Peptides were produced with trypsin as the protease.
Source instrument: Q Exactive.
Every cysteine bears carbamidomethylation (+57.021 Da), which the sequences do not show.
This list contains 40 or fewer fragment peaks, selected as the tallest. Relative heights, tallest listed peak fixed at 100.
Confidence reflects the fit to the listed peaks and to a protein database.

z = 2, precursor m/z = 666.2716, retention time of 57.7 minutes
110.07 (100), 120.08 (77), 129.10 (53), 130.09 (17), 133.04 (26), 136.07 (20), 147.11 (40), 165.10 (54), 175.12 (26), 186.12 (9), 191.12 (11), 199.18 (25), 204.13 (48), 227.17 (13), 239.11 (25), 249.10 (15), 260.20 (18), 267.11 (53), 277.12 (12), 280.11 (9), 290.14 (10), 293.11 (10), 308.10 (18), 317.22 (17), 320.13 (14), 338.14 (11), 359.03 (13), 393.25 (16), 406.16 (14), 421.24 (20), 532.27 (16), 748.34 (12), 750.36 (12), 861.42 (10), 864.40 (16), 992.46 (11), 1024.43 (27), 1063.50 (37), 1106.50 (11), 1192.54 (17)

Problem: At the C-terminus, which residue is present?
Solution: Lysine, symbol K.

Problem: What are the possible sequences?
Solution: FCCNCCLLGK, confident

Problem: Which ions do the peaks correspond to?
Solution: 120.08 [imm(F)] | 129.10 [y1-18] | 130.09 [y1-17] | 133.04 [imm(C(cam))] | 147.11 [y1] | 186.12 [y2-18] | 204.13 [y2] | 280.11 [a2] | 308.10 [b2] | 317.22 [y3] | 750.36 [y6] | 864.40 [y7] | 1024.43 [y8]
Apparently also in the isolation window: HEAMITDLEDR [z=2] - 175.12 [y1] | 267.11 [b2] | 290.14 [y2] | 338.14 [b3] | 532.27 [y4] | 748.34 [y6] | 861.42 [y7] | 992.46 [y8] | 1063.50 [y9] | 1192.54 [y10]